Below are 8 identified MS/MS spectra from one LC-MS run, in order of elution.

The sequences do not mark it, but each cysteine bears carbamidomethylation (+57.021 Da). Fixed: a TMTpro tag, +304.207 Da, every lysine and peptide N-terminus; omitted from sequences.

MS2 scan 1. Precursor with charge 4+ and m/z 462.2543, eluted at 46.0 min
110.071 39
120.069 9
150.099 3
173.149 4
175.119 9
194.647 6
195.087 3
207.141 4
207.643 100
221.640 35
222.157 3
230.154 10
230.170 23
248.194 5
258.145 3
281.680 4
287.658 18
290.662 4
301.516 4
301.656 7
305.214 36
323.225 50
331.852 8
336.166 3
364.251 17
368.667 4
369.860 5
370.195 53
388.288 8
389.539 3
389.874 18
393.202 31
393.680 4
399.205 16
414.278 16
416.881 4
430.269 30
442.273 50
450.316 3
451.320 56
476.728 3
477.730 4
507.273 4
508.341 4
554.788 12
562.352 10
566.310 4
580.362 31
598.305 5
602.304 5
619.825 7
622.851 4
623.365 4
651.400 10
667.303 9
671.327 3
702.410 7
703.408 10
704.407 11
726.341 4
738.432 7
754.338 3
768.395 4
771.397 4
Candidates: {"HENETHTLEK": "90%"}
Interpreted peaks:
110.071: immonium H
221.640: b(1)^2
281.680: y(2)-H2O^2
305.214: cleaved tag
414.278: a(1)
442.273: b(1)
451.320: y(1)
562.352: y(2)-H2O
580.362: y(2)

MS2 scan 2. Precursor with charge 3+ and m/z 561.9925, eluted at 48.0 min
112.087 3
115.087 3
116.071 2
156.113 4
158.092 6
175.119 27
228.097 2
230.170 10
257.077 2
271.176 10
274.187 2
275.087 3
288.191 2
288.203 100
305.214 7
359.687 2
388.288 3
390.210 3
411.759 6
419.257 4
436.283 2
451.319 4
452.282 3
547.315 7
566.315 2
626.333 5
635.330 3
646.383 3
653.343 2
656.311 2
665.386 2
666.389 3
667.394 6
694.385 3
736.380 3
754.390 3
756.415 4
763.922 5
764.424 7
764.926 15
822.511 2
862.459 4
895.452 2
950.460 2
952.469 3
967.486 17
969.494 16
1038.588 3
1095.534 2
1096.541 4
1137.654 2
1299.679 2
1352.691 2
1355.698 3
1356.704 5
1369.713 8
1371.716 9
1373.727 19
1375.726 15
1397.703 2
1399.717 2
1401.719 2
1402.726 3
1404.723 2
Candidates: {"NQVTDTNRK": "90%"}
Interpreted peaks:
112.087: immonium R-NH3
305.214: cleaved tag
411.759: y(4)^2
419.257: b(1)
451.319: y(1)
547.315: b(2)
646.383: b(3)
822.511: y(4)
862.459: b(5)
1038.588: y(6)
1137.654: y(7)

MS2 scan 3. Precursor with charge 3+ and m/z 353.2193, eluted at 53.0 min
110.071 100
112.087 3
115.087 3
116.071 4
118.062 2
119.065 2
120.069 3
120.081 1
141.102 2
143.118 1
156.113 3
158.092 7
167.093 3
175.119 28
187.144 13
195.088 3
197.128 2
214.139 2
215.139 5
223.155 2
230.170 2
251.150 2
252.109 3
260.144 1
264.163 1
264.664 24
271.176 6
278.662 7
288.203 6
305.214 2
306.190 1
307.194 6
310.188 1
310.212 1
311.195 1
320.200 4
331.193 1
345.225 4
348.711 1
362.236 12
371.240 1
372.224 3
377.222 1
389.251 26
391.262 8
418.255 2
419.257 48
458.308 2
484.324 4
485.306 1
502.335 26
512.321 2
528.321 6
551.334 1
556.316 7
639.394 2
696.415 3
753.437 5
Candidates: {"GGHLTIR": "99%"}
Interpreted peaks:
110.071: immonium H
112.087: immonium R-NH3
158.092: y(1)-NH3
167.093: internal-GH-CO
175.119: y(1)
187.144: internal-LT-CO
195.088: internal-GH
197.128: internal-LT-H2O
215.139: internal-LT
223.155: internal-HL-CO
251.150: internal-HL
271.176: y(2)-NH3
278.662: b(3)^2
288.203: y(2)
305.214: cleaved tag
311.195: y(5)-H2O^2
320.200: y(5)^2
348.711: y(6)^2
362.236: b(1)
371.240: y(3)-H2O
372.224: y(3)-NH3
389.251: y(3)
391.262: a(2)
419.257: b(2)
484.324: y(4)-H2O
485.306: y(4)-NH3
502.335: y(4)
528.321: a(3)
556.316: b(3)
639.394: y(5)
696.415: y(6)

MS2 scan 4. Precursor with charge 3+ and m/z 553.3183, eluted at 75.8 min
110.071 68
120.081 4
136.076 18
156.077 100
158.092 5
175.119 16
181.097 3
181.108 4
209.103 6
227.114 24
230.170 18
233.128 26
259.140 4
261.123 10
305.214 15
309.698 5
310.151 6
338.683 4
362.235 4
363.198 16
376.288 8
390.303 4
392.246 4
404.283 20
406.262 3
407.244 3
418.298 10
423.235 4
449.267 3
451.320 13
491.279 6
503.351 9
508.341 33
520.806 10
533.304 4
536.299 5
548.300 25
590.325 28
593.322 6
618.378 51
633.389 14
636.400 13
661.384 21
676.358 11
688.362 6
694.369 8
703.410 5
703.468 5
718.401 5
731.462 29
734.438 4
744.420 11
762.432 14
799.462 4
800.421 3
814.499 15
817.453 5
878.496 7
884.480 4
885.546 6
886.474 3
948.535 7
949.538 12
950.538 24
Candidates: {"GEGLTPYQGK": "99%"}
Interpreted peaks:
136.076: immonium Y
305.214: cleaved tag
362.235: b(1)
451.320: y(1)
491.279: b(2)
508.341: y(2)
548.300: b(3)
633.389: a(4)
636.400: y(3)
661.384: b(4)
734.438: a(5)
744.420: b(5)-H2O
762.432: b(5)
799.462: y(4)

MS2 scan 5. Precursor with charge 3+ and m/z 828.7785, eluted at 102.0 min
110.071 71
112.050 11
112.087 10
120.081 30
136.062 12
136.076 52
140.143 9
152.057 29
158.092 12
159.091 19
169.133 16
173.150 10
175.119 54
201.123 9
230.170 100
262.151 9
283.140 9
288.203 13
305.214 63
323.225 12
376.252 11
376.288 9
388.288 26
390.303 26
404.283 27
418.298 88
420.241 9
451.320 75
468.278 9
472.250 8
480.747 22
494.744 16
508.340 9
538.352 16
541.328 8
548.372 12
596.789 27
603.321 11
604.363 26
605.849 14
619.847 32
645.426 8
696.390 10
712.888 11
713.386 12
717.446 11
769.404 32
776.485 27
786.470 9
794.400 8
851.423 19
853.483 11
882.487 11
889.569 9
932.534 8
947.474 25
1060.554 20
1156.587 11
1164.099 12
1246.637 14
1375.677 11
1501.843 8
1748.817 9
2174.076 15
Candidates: {"KENEEWICAINNISR": "99%"}
Interpreted peaks:
112.087: immonium R-NH3
158.092: y(1)-NH3
159.091: immonium W
175.119: y(1)
262.151: y(2)
305.214: cleaved tag
472.250: y(4)-NH3
603.321: y(5)
619.847: b(5)^2
712.888: b(6)^2
713.386: b(6)^2 M+1
947.474: y(8)
1060.554: y(9)
1246.637: y(10)
1375.677: y(11)

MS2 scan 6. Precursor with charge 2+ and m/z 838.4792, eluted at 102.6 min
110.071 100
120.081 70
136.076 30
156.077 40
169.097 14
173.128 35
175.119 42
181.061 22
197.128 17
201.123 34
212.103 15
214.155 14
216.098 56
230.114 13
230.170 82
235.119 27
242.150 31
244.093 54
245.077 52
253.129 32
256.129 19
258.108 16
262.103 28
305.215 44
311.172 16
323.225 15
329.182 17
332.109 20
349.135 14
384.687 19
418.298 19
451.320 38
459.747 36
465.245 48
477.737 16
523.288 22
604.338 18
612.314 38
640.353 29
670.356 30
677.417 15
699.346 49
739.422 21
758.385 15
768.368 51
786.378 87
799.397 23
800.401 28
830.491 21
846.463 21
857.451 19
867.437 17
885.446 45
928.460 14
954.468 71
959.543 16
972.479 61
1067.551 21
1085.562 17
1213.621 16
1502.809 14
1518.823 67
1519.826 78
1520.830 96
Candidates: {"GNQLEICAVVLR": "90%"}
Interpreted peaks:
175.119: y(1)
305.215: cleaved tag
604.338: b(3)
830.491: y(7)
846.463: b(5)
959.543: b(6)
Probably mixed in: CFSSVSLQLSQD (2+), giving y(2) 262.103, y(3) 349.135, b(2) 612.314, b(3) 699.346, b(4) 786.378, b(5) 885.446, b(6) 972.479, b(7) 1085.562, b(8) 1213.621

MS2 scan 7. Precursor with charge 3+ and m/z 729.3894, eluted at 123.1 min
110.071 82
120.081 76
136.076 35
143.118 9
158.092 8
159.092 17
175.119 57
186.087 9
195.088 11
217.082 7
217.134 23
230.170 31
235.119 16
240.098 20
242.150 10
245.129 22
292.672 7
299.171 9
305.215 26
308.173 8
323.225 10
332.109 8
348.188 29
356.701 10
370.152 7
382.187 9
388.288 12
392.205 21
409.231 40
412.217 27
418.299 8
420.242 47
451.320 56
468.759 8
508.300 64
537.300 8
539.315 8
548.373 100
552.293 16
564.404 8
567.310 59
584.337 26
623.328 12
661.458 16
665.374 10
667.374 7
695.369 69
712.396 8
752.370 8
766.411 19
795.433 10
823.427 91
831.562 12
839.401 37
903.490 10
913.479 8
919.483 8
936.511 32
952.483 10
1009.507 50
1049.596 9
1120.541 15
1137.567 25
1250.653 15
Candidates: {"DFQQLLQGISEDVPHR": "99%"}
Interpreted peaks:
110.071: immonium H
120.081: immonium F
158.092: y(1)-NH3
175.119: y(1)
186.087: internal-QG
217.082: internal-SE
235.119: internal-PH
242.150: internal-QL
299.171: internal-LQG
305.215: cleaved tag
332.109: internal-SED
392.205: y(3)-NH3
409.231: y(3)
420.242: b(1)
508.300: y(4)
539.315: a(2)
567.310: b(2)
623.328: y(5)
667.374: a(3)
695.369: b(3)
752.370: y(6)
795.433: a(4)
823.427: b(4)
839.401: y(7)
919.483: b(5)-NH3
936.511: b(5)
952.483: y(8)
1009.507: y(9)
1049.596: b(6)
1120.541: y(10)-NH3
1137.567: y(10)
1250.653: y(11)

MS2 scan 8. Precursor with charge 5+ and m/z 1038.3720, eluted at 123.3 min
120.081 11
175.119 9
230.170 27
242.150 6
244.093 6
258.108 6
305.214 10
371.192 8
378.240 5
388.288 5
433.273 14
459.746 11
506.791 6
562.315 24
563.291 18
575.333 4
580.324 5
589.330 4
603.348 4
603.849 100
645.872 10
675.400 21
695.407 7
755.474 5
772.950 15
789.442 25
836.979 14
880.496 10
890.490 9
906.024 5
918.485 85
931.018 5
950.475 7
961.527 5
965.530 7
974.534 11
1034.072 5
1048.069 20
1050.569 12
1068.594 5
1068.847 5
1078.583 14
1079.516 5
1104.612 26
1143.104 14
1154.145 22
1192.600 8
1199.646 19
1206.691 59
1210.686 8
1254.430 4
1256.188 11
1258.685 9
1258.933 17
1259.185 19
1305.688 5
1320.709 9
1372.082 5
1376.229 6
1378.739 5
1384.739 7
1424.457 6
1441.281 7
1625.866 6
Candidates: {"QELNEPPKQSTSFLVLQEILESEEKGDPNKPSGFR": "99%"}
Interpreted peaks:
120.081: immonium F
175.119: y(1)
242.150: internal-LQ
244.093: internal-NE
258.108: internal-QE
305.214: cleaved tag
371.192: internal-LQE
433.273: b(1)
562.315: b(2)
563.291: y(5)
603.849: y(8)^2
675.400: b(3)
755.474: internal-PPKQ
772.950: b(8)^2
789.442: b(4)
836.979: b(9)^2
880.496: b(10)^2
890.490: a(5)
906.024: y(11)^2
918.485: b(5)
931.018: b(11)^2
965.530: b(12)-H2O^2
974.534: b(12)^2
1048.069: b(13)^2
1078.583: y(14)^2
1104.612: b(14)^2
1143.104: y(15)^2
1154.145: b(15)^2
1199.646: y(16)^2
1206.691: y(8)
1210.686: b(16)^2
1256.188: y(17)^2
1320.709: y(18)^2
1376.229: y(19)-NH3^2
1378.739: y(10)
1384.739: y(19)^2
1441.281: y(20)^2

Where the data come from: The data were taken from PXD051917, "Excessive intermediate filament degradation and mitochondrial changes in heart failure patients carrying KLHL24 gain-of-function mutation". The sample analysed here came from Homo sapiens. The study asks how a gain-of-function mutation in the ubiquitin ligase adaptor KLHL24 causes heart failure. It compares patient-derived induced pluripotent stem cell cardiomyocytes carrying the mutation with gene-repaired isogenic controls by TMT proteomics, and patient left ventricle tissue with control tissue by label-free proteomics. The proteins had been digested by trypsin. These are HCD spectra acquired on Orbitrap Exploris 480.